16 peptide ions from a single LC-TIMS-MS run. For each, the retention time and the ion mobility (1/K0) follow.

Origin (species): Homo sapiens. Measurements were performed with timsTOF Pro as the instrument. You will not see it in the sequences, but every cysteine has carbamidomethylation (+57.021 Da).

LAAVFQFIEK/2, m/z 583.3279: 75.5 min, 1/K0 0.926
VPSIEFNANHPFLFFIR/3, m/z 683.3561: 94.6 min, 1/K0 0.884
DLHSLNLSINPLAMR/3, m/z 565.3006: 79.9 min, 1/K0 0.861
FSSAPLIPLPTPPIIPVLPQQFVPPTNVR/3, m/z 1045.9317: 109.9 min, 1/K0 1.098
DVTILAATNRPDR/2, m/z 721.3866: 41.3 min, 1/K0 1.021
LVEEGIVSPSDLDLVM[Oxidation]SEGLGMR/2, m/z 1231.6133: 88.8 min, 1/K0 1.300
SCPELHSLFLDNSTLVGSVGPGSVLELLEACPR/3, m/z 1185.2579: 106.5 min, 1/K0 1.155
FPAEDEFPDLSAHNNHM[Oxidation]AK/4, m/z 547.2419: 47.4 min, 1/K0 0.817
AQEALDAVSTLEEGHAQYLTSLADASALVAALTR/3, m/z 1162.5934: 107.8 min, 1/K0 1.217
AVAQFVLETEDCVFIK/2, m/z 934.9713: 85.7 min, 1/K0 1.199
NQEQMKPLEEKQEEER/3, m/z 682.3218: 22.4 min, 1/K0 0.934
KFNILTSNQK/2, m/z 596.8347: 30.3 min, 1/K0 0.940
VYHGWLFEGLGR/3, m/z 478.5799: 66.9 min, 1/K0 0.785
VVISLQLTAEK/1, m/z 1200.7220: 60.6 min, 1/K0 1.240
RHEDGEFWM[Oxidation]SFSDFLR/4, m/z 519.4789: 81.8 min, 1/K0 0.822
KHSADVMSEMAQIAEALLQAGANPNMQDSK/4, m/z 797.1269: 105.4 min, 1/K0 0.894